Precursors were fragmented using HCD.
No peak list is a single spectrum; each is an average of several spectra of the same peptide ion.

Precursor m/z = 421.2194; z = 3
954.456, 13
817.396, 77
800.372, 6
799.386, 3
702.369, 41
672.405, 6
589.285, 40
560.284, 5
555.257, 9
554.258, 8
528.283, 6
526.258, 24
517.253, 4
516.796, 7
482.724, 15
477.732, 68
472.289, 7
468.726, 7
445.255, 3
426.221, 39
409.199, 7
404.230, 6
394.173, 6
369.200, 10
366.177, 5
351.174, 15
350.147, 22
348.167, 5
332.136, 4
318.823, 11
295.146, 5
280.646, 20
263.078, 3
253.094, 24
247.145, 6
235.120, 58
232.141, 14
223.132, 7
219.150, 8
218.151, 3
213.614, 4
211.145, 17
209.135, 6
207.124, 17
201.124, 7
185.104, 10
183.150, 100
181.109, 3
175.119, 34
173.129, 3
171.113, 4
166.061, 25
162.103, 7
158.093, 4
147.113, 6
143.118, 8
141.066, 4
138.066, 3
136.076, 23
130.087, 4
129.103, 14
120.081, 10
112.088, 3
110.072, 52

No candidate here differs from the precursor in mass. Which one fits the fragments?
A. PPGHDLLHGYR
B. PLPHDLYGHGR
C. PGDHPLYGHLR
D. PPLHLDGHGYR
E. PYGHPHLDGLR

PLPHDLYGHGR, option B. How many b and y ions match? 1 for A, 19 for B, 1 for C, 9 for D and 2 for E.

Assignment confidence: very strong
Labelled peaks: a2 (183.150), y7 (817.396), y8^2 (477.732), internal PH (235.120), imm H (110.072), y6 (702.369), y5 (589.285), y4 (426.221), y1 (175.119), internal HD (253.094), y9^2 (526.258), imm Y (136.076), internal PHD (350.147), b5^2 (280.646), b2 (211.145), internal PH-CO (207.124), y9^3 (351.174), y2 (232.141), y8 (954.456), y8^3 (318.823), y3^2 (185.104), y3 (369.200), b4^2 (223.132), y7^2 (409.199), y8-H2O^2 (468.726), y7-NH3 (800.372), y5^2 (295.146), b5 (560.284), internal HDL (366.177), y1-NH3 (158.093), y9-H2O^2 (517.253), y4^2 (213.614), b4 (445.255), imm R-NH3 (112.088), y7-H2O (799.386)